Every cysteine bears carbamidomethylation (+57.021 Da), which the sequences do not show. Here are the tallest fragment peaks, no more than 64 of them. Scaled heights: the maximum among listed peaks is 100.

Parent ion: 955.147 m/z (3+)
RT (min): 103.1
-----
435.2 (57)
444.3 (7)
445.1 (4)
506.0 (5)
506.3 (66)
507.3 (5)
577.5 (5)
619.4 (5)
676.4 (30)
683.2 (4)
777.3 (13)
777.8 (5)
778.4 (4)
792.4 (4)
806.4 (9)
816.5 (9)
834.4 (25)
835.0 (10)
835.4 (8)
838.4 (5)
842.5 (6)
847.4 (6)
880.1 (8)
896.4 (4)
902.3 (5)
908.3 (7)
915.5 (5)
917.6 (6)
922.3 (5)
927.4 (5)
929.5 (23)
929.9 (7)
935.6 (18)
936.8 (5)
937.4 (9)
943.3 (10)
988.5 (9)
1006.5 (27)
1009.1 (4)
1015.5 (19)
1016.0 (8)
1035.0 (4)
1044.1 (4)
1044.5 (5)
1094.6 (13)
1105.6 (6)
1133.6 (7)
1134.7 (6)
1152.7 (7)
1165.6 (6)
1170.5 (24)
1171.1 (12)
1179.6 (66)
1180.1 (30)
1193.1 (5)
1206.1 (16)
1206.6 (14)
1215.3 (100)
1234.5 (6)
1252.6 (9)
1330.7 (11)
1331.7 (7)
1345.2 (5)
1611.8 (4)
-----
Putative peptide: VMLM(ox)PEKDPNVDLIM(ox)VATGTGIAPYR
Match confidence: 0.55
Alternatives: VM(ox)LMPEKDPNVDLIM(ox)VATGTGIAPYR [0.35]; VM(ox)LM(ox)PEKDPNVDLIMVATGTGIAPYR [0.05]
Protein match: ferredoxin--NADP(+) reductase (AB1Y20_018307, A0AB34JQG2)
Residues: 199-224
Fragment ions under the best match:
y3: 435.2
y4: 506.3
y4+i: 507.3
y5: 619.4
y6: 676.4
y7: 777.3
b14^2: 806.4
y8: 834.4
b15^2: 880.1
b16^2: 929.5
y9: 935.6
y10-H2O: 988.5
y10: 1006.5
b18^2: 1015.5
b19-H2O^2: 1035.0
b19^2: 1044.1
b20^2: 1094.6
y11: 1105.6
b22-H2O^2: 1170.5
b22^2: 1179.6
b23-H2O^2: 1206.1
b23^2: 1215.3
y12: 1252.6
b25^2: 1345.2
b14: 1611.8

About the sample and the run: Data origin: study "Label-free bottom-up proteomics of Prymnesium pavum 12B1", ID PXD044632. The origin of the sample is Prymnesium parvum. The sample: strain: 12B1; material: lyophilized cell pellet; extract: tryptic peptides (urea/SDS lysate). Peptides were generated by digestion with trypsin. Instrument: Orbitrap Fusion, CID. Fragments were measured at unit resolution, so match them within 0.5 m/z.